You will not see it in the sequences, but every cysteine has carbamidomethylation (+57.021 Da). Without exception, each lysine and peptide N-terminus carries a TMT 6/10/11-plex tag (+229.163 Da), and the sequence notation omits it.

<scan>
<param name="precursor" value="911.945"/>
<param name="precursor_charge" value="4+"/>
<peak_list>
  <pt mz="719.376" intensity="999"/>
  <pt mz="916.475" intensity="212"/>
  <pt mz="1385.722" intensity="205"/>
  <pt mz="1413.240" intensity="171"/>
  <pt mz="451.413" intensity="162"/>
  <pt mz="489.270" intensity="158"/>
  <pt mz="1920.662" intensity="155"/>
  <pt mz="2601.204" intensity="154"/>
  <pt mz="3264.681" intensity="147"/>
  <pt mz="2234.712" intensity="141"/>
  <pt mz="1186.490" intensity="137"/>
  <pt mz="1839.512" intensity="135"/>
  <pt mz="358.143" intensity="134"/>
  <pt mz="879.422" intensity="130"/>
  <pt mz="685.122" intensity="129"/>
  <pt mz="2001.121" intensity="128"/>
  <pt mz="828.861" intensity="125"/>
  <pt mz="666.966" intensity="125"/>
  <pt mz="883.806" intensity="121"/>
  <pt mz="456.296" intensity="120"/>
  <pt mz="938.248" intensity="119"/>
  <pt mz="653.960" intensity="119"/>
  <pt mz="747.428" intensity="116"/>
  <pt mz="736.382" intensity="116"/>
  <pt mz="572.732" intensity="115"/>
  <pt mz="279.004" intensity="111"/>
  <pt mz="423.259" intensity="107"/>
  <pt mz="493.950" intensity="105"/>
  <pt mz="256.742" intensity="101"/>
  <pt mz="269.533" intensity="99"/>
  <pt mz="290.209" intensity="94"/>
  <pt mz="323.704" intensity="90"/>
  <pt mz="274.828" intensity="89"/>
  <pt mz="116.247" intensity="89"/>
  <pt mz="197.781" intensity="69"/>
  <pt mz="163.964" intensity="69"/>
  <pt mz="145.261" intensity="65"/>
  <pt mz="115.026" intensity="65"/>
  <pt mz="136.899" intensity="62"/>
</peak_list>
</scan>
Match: VCMVPMETSNLYLFDETPVCIETETAPLR - uncertain
Observed mass: 3643.751 Da
Explained peaks:
358.143,int. PME
456.296,y4
489.270,b2
719.376,b4
916.475,y8
1385.722,y12

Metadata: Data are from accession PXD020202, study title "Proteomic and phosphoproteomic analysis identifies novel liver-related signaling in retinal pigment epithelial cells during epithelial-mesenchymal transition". The sample material stems from Homo sapiens. Recorded for this sample: strain: hiPSC-derived retinal pigment epithelium (from IMR-90 fibroblast iPSCs); material: cells. Protease for the digest: trypsin. The mass spectrometer was Q Exactive. Peaks come from MaxQuant's processed lists, in which most multiply charged fragments are given as 1+.